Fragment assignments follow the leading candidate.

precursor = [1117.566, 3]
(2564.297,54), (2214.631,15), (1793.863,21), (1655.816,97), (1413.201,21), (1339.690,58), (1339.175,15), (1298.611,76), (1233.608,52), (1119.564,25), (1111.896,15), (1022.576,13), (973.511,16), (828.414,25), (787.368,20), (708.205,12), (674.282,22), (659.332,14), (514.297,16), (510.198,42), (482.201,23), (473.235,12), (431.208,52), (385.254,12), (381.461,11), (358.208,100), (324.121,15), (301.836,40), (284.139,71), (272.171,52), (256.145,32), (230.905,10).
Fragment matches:
| m/z | ion |
|---|---|
| 358.208 | y3 +PNK |
| 473.235 | y4 +D |
| 1233.608 | y11 |
| 1655.816 | y15 |
| 828.414 | y15^2 |
| 2564.297 | y23 |
| 1339.175 | y24^2 +L |
| 674.282 | b5 |
| 787.368 | b6 +L |
| 324.121 | b3-NH3 |
| 510.198 | b4-NH3 |
| 1111.896 | precursor-NH3^3 |
| 256.145 | internal PW-CO |
| 284.139 | internal PW |
| 431.208 | internal PWF |
Best hit: QDPWFLVDLPAYLHPPVEEFLNTGVDPNK
Est. probability: 60%

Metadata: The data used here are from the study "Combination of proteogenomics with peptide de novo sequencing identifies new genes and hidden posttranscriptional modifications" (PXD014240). The sample analysed here came from Sordaria macrospora. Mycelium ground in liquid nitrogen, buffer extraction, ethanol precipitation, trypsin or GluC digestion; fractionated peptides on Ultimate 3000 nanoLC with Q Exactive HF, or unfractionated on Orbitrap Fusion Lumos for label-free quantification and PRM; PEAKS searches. Recorded for this sample: strain: R19027 (wild type); genotype: wild type; genome: PRJNA391581; material: mycelium; time: 7 days; medium: BMM liquid medium; method: trypsin digestion, pH 8. enzyme=trypsin.